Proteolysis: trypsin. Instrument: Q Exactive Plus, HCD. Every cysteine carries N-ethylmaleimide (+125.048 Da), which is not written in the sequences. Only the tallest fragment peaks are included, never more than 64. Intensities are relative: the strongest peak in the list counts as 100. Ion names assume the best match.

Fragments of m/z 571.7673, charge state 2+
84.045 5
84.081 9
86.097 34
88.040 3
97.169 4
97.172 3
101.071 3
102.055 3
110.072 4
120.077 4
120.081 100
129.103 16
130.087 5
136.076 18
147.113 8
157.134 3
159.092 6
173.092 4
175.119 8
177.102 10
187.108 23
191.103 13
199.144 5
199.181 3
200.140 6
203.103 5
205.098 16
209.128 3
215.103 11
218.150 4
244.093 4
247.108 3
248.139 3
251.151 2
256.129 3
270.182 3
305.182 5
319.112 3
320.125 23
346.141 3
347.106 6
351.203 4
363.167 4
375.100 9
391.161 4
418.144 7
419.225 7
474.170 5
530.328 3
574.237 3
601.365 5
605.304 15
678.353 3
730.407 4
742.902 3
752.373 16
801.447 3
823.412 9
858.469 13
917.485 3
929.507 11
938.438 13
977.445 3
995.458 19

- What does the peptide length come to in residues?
  Peptide length = 10 residues.

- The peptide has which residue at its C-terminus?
  Lysine, i.e. K.

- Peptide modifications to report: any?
  No, there is none to report.

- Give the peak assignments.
  84.08	Imm-K-NH3
88.04	Imm-D
120.08	Imm-F
129.10	y1-H2O
130.09	y1-NH3
147.11	y1
159.09	Imm-W
177.10	a2
200.14	y2-H2O
205.10	b2
218.15	y2
244.09	internal-GDA
305.18	y3
320.13	b3
363.17	a4
391.16	b4
419.23	y4
605.30	y5
752.37	y6
823.41	y7
938.44	y8
977.45	y9-H2O
995.46	y9

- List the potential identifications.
  FGDAFWNSAK
Match confidence: 0.99
Further peaks fit a co-eluting peptide: DVAGAEALLER (2+, m/z 572.30): y1 175.12, b2 215.10, y4 530.33, y5 601.37, y6 730.41, y7 801.45, y8 858.47, y9 929.51